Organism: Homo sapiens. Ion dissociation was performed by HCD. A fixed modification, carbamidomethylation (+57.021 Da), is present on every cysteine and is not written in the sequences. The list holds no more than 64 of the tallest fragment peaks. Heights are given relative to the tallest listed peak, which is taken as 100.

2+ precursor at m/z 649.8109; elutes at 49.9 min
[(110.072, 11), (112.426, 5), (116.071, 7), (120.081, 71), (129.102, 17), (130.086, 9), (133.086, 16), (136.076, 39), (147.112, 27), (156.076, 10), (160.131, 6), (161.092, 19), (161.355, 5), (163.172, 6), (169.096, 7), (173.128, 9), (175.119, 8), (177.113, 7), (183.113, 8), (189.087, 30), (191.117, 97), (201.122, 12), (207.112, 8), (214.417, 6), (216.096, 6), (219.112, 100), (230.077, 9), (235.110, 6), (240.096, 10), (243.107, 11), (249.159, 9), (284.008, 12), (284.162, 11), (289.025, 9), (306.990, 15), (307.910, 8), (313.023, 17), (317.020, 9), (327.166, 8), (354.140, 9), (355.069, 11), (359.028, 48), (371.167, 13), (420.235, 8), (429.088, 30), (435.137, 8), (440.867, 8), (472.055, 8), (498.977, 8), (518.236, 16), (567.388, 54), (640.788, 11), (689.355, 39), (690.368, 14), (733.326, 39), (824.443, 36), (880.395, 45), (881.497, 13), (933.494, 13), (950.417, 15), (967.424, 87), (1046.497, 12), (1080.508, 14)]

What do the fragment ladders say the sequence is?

The neutral mass calculated from the precursor m/z 649.8109 and charge 2+ is 1297.607 Da.

With water plus a proton (19.018) as the starting point, the y ladder from the C-terminus reads:
y1 156.076: +137.058 = H
y2 243.107: +87.031 = S
y3 371.167: +128.060 = Q
y4 518.236: +147.069 = F
y6 733.326: +215.090 = tentatively N + T, or Q + S, order unknown
y7 880.395: +147.069 = F
y8 967.424: +87.029 = S
y9 1080.508: +113.084 = L/I
Going from the last y ion to the whole peptide (MH+): 218.11 = tentatively A + F, order unknown

Putting the steps together: [218.11 Da]LSF[215.090 Da]FQSH. This is not a full sequence. Each L may be isoleucine.

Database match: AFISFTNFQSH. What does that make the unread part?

AF accounts for the 218.11 gap (calc. 218.106).
TN accounts for the 215.090 gap (calc. 215.091).
The peptide's calculated mass is 1297.609 Da.

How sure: 0.99
Assignments:
* 156.076 = y1
* 243.107 = y2
* 371.167 = y3
* 518.236 = y4
* 733.326 = y6
* 880.395 = y7
* 967.424 = y8
* 1080.508 = y9
* 219.112 = b2
* 354.140 = y3-NH3
* 191.117 = a2
* 173.128 = internal IS-CO
* 183.113 = internal IS-H2O
* 201.122 = internal IS
* 216.096 = internal TN
* 110.072 = imm. H
* 120.081 = imm. F